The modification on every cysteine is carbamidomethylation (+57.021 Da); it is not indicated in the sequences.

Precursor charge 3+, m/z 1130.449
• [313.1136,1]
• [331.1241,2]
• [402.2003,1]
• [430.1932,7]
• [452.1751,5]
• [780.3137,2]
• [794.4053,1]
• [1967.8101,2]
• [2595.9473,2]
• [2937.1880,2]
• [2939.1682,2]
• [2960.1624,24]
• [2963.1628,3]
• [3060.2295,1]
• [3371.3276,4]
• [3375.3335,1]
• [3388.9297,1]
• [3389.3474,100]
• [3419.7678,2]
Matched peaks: 313.1136 b_3-H2O | 331.1241 b_3 | 402.2003 a_4 | 430.1932 b_4 | 780.3137 y_6 | 794.4053 b_8 | 1967.8101 y_18 | 2595.9473 y_23 | 2960.1624 y_27 | 3389.3474 parent
Sequence: DSQVPGPIGCNCDPQGSVSSQCDAAGQCQCK with a sodium ion in place of a proton (+21.982 Da) (unlocalised)
Certainty: low
Alternative assignments: none
Neutral mass: 3388.325 Da

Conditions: Species: Homo sapiens. The peptides come from proteins digested with trypsin. MS/MS acquired on timsTOF Pro. Multiply charged fragments may be listed at their singly charged m/z, since the data were charge-deconvoluted.